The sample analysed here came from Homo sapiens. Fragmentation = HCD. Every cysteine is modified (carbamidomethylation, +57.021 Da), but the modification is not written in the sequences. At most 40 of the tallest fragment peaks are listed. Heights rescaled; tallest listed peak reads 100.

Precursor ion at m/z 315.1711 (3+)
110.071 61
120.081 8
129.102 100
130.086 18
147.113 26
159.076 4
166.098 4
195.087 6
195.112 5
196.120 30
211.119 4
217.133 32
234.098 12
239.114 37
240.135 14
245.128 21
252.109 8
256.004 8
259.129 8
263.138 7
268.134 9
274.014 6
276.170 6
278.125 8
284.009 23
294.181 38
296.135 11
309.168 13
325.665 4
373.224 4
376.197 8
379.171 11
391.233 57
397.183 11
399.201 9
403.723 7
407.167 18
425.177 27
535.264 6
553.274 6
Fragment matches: y1 +K at 147.11; y2 +F at 294.18; y3 +P at 391.23; y3++ at 196.12; y7++ at 403.72; b2 +HT at 239.11; b3 +G at 296.14; b4 +E at 425.18; b5 +K at 553.27; b6++ +P at 325.67; b7++ +F at 399.20; y1-H2O at 129.10; y1-NH3 at 130.09; y2-H2O at 276.17; y3-H2O at 373.22; b3-H2O at 278.13; b4-H2O at 407.17; b5-H2O at 535.26; b5-H2O++ at 268.13; a2 at 211.12; a4 at 397.18; precursor-H2O+++ at 309.17; internal TG at 159.08; internal PF-CO at 217.13; internal PF at 245.13; Imm-H at 110.07; Imm-F at 120.08
Sequence: HTGEKPFK
Estimated probability: 99%
Modifications: none
Precursor mass error: -0.9 ppm
Intensity explained: 83%
Observed mass: 942.491 Da